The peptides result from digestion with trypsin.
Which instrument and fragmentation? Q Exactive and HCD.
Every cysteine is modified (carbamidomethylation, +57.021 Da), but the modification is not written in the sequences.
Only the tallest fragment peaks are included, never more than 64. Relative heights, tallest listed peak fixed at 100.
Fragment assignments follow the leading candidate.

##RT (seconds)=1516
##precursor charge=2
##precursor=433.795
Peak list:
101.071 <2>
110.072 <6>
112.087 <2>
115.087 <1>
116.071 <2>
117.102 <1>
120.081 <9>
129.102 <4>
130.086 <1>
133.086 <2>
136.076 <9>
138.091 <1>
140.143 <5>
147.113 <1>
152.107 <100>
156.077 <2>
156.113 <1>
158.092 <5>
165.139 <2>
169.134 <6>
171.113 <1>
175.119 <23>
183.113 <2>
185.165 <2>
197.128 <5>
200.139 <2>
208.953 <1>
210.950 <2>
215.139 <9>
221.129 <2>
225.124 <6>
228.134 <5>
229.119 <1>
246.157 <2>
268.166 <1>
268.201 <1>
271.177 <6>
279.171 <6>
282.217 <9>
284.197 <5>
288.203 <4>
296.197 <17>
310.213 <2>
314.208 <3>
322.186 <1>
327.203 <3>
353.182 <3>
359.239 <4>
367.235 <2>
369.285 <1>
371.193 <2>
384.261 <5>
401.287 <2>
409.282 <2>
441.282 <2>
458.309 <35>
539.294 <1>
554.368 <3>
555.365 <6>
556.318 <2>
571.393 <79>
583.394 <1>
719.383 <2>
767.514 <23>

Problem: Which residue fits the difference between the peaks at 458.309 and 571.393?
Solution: A difference of 113.084 is observed; it matches leucine or isoleucine (L/I), residue mass 113.084.

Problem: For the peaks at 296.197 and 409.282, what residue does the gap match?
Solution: The gap equals 113.085 and corresponds to leucine or isoleucine (L/I), which has a residue mass of 113.084.

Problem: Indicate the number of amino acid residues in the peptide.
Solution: Number of residues: 7.

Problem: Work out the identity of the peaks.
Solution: 175.119: y1 +R; 288.203: y2 +L; 401.287: y3 +L; 458.309: y4 +G; 571.393: y5 +L; 767.514: y6 +K[Crotonyl]; 384.261: y6(2+); 296.197: b2 +VK[Crotonyl]; 409.282: b3 +L; 158.092: y1-17; 271.177: y2-17; 441.282: y4-17; 554.368: y5-17; 279.171: b2-17; 268.201: a2; 171.113: internal-LG; 282.217: internal-K[Crotonyl]L-28; 284.197: internal-LGL; 310.213: internal-K[Crotonyl]L; 367.235: internal-K[Crotonyl]LG; 112.087: imm(R-17)

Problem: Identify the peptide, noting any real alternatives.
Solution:
1. VK[Crotonyl]LGLLR (99%)

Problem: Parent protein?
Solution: Periplasmic pH-dependent serine endoprotease DegQ (degQ, P39099), residues 341 to 347.